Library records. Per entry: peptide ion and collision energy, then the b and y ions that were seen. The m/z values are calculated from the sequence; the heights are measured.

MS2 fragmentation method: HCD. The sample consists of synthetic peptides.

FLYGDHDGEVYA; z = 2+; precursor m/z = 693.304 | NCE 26
253.118|5103 y2
261.160|1327 b2
352.187|151 y3
424.223|193 b3
517.714|288 b9²⁺
567.249|381 b10²⁺
733.330|165 b6
790.337|137 y7
848.357|367 b7
905.379|164 b8
962.385|685 y9
1034.421|4656 b9
1125.448|2559 y10
1133.490|10000 b10
1296.553|323 b11

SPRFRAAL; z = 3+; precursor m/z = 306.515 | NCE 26
132.102|1127 y1
171.100|30 b3²⁺
203.139|154 y2
274.176|39 y3
322.685|2783 b5²⁺
341.193|56 b3
358.204|2496 b6²⁺
367.227|765 y6²⁺
393.722|4055 b7²⁺
415.753|10000 y7²⁺
430.277|91 y4
577.346|420 y5
715.400|142 b6

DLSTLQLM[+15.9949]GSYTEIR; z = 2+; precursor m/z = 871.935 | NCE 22
175.119|2593 y1
288.203|2791 y2
417.246|2229 y3
518.293|3528 y4
658.341|4668 b6
681.357|4038 y5
768.389|1735 y6
771.425|2576 b7
825.410|10000 y7
918.460|2729 b8
972.445|8262 y8
1062.514|1210 b10
1085.530|8867 y9
1225.577|1295 b11
1568.751|1511 b14

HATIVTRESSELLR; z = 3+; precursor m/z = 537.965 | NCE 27
175.119|748 y1
209.103|3750 b2
310.151|275 b3
390.230|99 b7²⁺
401.287|248 y3
423.235|110 b4
495.272|87 y8²⁺
545.796|199 y9²⁺
595.330|568 y10²⁺
606.304|486 b11²⁺
617.362|75 y5
651.872|1187 y11²⁺
662.846|354 b12²⁺
702.396|10000 y12²⁺
704.394|225 y6
719.388|228 b13²⁺
737.915|7231 y13²⁺
833.436|248 y7

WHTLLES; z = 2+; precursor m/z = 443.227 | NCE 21
106.050|7104 y1
235.092|1619 y2
324.146|1022 b2
326.184|676 b5²⁺
348.177|139 y3
390.706|1892 b6²⁺
538.277|2673 b4
651.361|7246 b5
780.404|10000 b6

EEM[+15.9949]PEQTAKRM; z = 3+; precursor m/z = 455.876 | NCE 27
259.092|127 b2
303.673|82 y5²⁺
306.159|105 y2
367.703|298 y6²⁺
406.128|145 b3
432.224|489 y7²⁺
480.750|10000 y8²⁺
505.292|223 y4
554.268|1149 y9²⁺
606.339|429 y5
618.789|89 y10²⁺
734.398|657 y6
863.440|251 y7
960.493|60 y8

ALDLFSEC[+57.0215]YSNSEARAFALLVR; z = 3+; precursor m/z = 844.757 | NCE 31
175.119|1547 y1
185.128|2325 b2
300.155|6987 b3
413.239|1010 b4
717.397|2119 y13²⁺
798.928|2190 y14²⁺
878.944|3723 y15²⁺
943.465|3042 y16²⁺
986.981|10000 y17²⁺
1060.515|8174 y18²⁺
1117.057|1830 y19²⁺
1174.571|2922 y20²⁺

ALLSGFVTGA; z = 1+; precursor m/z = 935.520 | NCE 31
147.076|646 y2
185.128|7061 b2
248.124|6182 y3
298.213|5127 b3
347.193|1815 y4
385.245|2771 b4
442.266|4314 b5
494.261|717 y5
551.282|345 y6
589.334|10000 b6
638.314|533 y7
688.403|2783 b7
751.398|538 y8
789.451|1207 b8
846.472|397 b9

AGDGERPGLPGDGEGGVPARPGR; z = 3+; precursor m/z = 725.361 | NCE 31
129.066|350 b2
175.119|2577 y1
244.093|671 b3
327.196|2322 y6²⁺
329.193|1633 y3
405.241|366 y8²⁺
433.751|4940 y9²⁺
526.783|10000 y11²⁺
561.762|307 b12²⁺
584.297|391 y12²⁺
586.258|1514 b6
590.273|330 b13²⁺
653.384|3030 y6
654.794|495 b14²⁺
661.334|3610 y14²⁺
711.816|1117 b16²⁺
717.876|355 y15²⁺
794.913|5358 y17²⁺
853.416|2590 b9
923.446|1062 b20²⁺
1000.483|974 b22²⁺
1052.560|546 y11
1122.517|4192 b12
1179.539|394 b13
1308.582|990 b14
1422.624|743 b16
1521.693|463 b17

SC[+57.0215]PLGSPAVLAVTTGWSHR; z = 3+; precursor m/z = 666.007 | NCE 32
175.119|674 y1
248.070|5039 b2
345.123|555 b3
372.183|654 y6²⁺
399.210|1321 y3
422.707|444 y7²⁺
585.289|512 y4
642.311|2742 y5
697.881|2925 y13²⁺
743.358|3357 y6
769.907|2465 y15²⁺
826.449|1334 y16²⁺
844.406|7588 y7
874.976|10000 y17²⁺
943.474|4121 y8
1014.512|6323 y9
1127.596|6050 y10
1226.664|1622 y11
1297.701|666 y12
1394.754|5078 y13
1538.807|1211 y15

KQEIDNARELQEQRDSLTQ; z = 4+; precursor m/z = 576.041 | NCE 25
147.076|3394 y1
248.124|1259 y2
528.266|71 b13³⁺
599.315|96 b10²⁺
618.642|157 b15³⁺
647.652|955 b16³⁺
663.344|153 b11²⁺
685.347|5195 b17³⁺
719.029|10000 b18³⁺
719.368|9980 y6
727.865|135 b12²⁺
1027.517|132 b17²⁺

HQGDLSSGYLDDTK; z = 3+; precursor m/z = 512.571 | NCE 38
147.113|2095 y1
219.590|156 b4²⁺
248.160|6582 y2
266.125|3687 b2
323.146|602 b3
363.187|2330 y3
438.173|10000 b4
478.214|4399 y4
551.257|3411 b5
591.298|5015 y5
638.289|725 b6
754.362|1475 y6
782.343|1113 b8
811.383|2303 y7
898.415|1232 y8
945.406|169 b9

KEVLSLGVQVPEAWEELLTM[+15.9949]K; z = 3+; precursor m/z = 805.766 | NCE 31
147.113|1036 y1
258.145|397 b2
294.148|1368 y2
335.710|251 b6²⁺
357.213|1300 b3
364.221|950 b7²⁺
395.196|3914 y3
413.755|1753 b8²⁺
470.297|1610 b4
477.785|1088 b9²⁺
508.280|2384 y4
527.319|1109 b10²⁺
533.268|412 y8²⁺
557.329|931 b5
621.364|1647 y5
670.413|2068 b6
681.834|10000 y11²⁺
727.435|5894 b7
731.368|694 y12²⁺
750.407|2303 y6
826.503|5020 b8
879.449|2898 y7
954.562|8633 b9
1053.630|6650 b10
1065.529|2458 y8
1079.577|1237 y19²⁺
1136.566|2441 y9
1265.608|942 y10
1279.726|400 b12
1350.763|665 b13
1362.661|7368 y11
1461.729|540 y12

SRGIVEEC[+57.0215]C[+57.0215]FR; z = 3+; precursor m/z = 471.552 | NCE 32
175.119|2881 y1
207.627|38 b4²⁺
241.613|265 y3²⁺
244.140|563 b2
257.161|99 b5²⁺
301.162|1177 b3
321.628|1136 y4²⁺
321.682|109 b6²⁺
322.187|3655 y2
414.246|10000 b4
482.218|6353 y3
513.314|7139 b5
642.249|6812 y4
642.357|4189 b6
771.291|3167 y5
771.400|746 b7
900.334|1307 y6
931.430|100 b8
999.402|62 y7